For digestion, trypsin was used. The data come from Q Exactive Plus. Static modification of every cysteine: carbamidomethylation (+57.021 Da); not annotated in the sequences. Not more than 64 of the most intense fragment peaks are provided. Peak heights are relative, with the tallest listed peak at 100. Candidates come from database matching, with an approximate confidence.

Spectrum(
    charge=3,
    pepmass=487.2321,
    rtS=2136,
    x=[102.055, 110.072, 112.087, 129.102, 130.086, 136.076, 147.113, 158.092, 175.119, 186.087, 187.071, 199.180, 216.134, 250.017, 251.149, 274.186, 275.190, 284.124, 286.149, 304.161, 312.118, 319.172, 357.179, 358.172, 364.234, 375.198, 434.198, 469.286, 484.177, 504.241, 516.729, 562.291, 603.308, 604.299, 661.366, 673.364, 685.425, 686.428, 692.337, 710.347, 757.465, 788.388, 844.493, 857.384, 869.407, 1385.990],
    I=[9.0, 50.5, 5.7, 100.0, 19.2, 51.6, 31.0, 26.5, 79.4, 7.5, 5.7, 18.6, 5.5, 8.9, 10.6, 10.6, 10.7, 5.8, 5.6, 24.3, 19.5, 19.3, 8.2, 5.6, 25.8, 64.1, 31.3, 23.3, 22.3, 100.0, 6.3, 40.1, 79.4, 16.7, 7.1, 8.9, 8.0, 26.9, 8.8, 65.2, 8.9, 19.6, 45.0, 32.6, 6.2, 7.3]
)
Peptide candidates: {"ILHSGSDM[Oxidation]VEAER": "near certain"}
Modified residues: oxidation on M8
Elemental formula: C59H98N18O23S
Calculated mass: 1458.6773 Da
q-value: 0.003
Observed mass: 1458.674 Da
Cleavage: one end was not made by the enzyme
Residues whose order the peaks leave open: I1-H3, S4-D7
Peak labels:
* 102.055 = imm E
* 110.072 = imm H
* 112.087 = imm R-NH3
* 158.092 = y1-NH3+
* 175.119 = y1+
* 199.180 = a2+
* 251.149 = int. LH
* 286.149 = y2-H2O+
* 304.161 = y2+
* 358.172 = y3-NH3+
* 364.234 = b3+
* 375.198 = y3+
* 504.241 = y4+
* 603.308 = y5+
* 692.337 = b7-H2O+
* 710.347 = b7+
* 857.384 = b8+